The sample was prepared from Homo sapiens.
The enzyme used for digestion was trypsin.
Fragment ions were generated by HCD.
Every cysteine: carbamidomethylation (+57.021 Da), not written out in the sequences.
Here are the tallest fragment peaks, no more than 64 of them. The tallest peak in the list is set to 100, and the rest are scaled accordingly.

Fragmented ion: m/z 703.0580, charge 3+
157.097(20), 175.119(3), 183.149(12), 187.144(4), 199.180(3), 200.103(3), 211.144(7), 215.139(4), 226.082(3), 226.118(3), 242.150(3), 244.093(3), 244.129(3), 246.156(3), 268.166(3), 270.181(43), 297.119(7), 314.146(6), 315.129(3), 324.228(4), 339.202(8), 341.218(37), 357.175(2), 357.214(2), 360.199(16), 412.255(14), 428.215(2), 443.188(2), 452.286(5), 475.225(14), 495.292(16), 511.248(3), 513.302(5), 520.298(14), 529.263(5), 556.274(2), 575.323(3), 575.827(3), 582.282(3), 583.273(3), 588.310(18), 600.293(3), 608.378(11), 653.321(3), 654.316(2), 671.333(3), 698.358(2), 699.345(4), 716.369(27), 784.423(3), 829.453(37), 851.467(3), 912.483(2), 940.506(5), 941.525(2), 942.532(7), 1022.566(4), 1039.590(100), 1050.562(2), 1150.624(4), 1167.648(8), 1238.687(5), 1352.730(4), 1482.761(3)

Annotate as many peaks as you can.
157.097  b1
175.119  y1
183.149  internal PI-CO
187.144  internal TI-CO
200.103  internal AQ
211.144  internal PI
215.139  internal TI
226.082  internal EN-H2O
226.118  internal QP
242.150  internal LQ
244.093  internal EN
244.129  internal AAT
246.156  y2
270.181  b2
297.119  internal ENA-H2O
314.146  internal NAQ
315.129  internal ENA
324.228  internal PIL
339.202  internal QPI
341.218  b3
357.175  internal IEN
357.214  internal IAAT
360.199  y3
412.255  b4
428.215  internal IENA
443.188  internal ENAQ
452.286  internal QPIL
475.225  y4
495.292  b5-H2O
513.302  b5
520.298  y9^2
575.323  y10-H2O^2
575.827  y10-H2O^2 isotope
588.310  y5
608.378  b6-H2O
698.358  y6-H2O
699.345  y6-NH3
716.369  y6
829.453  y7
851.467  b8-H2O
940.506  b9
942.532  y8
1022.566  y9-NH3
1039.590  y9
1050.562  b10-H2O
1150.624  y10-NH3
1167.648  y10
1238.687  y11
1352.730  y12

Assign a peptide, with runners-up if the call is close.
[+43.0058]-IIAATIENAQPILQIDNAR
How sure: 0.99

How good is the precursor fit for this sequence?
The calculated value is m/z 703.0550, and the resulting error is +4.2 ppm.